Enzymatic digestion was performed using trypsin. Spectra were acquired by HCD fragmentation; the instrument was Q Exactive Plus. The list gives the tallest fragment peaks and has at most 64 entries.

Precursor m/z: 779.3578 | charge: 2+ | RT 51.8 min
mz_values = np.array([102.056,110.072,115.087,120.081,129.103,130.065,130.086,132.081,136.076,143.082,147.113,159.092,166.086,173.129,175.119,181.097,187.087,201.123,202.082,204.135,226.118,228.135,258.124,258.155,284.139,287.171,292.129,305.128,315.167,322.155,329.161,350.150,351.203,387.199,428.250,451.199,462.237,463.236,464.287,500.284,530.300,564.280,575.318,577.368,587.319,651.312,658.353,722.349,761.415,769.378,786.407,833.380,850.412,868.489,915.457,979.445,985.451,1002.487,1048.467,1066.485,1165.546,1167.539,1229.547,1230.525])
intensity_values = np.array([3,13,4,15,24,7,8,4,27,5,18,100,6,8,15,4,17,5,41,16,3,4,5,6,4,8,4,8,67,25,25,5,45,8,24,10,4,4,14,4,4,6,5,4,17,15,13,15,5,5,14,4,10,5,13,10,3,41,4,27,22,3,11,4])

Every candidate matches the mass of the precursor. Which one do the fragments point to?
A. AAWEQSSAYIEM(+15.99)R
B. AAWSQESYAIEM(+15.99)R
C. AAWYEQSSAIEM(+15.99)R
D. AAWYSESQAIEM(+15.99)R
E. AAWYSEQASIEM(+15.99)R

Selected: E, AAWYSEQASIEM(+15.99)R.

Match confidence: very high, 99%
Explained peaks: 159.092 [imm. W], 1002.487 [y9-CH4SO+], 136.076 [imm. Y], 1066.485 [y9+], 322.155 [y2+], 329.161 [b3+], 1165.546 [y10-CH4SO+], 587.319 [y5-CH4SO+], 175.119 [y1+], 722.349 [y6+], 651.312 [y5+], 786.407 [y7-CH4SO+], 658.353 [y6-CH4SO+], 915.457 [y8-CH4SO+], 1229.547 [y10+], 979.445 [y8+], 850.412 [y7+], 451.199 [y3+], 387.199 [y3-CH4SO+], 305.128 [y2-NH3+], 564.280 [y4+], 258.155 [y2-CH4SO+], 143.082 [b2+], 1048.467 [y9-H2O+], 115.087 [a2+], 833.380 [y7-NH3+], 500.284 [y4-CH4SO+], 102.056 [imm. E]